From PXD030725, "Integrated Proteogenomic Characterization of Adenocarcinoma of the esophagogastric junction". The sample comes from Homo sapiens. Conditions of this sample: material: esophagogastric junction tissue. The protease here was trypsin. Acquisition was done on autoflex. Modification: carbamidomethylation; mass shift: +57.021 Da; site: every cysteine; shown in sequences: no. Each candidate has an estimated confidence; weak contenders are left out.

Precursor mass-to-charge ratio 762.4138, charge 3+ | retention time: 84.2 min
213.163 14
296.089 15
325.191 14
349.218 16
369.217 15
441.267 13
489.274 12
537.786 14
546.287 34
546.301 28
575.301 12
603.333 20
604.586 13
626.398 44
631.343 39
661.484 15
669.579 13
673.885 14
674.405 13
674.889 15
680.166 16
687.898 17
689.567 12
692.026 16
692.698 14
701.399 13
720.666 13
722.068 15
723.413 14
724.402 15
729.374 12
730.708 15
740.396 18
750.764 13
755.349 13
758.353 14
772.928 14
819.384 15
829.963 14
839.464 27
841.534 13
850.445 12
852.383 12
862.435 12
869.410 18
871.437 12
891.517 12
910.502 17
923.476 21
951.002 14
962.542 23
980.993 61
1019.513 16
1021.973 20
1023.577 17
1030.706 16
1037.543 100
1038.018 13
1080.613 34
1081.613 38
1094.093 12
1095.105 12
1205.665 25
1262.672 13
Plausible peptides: {"QGLRPIPEAEIGLAVIFMTTK as its M+1 isotope": "45%"}
Observed mass: 2284.220 Da (M+1 peak)
Fragment ions: 631.343 [b12²⁺]; 1081.613 [y10 M+1]; 1080.613 [y10]; 546.301 [b10²⁺]; 839.464 [y7]; 962.542 [b9]; 740.396 [y6]; 910.502 [y8]; 1023.577 [y9]; 687.898 [b13²⁺]; 723.413 [b14²⁺]; 772.928 [b15²⁺]; 537.786 [b10-NH3²⁺]; 891.517 [b8]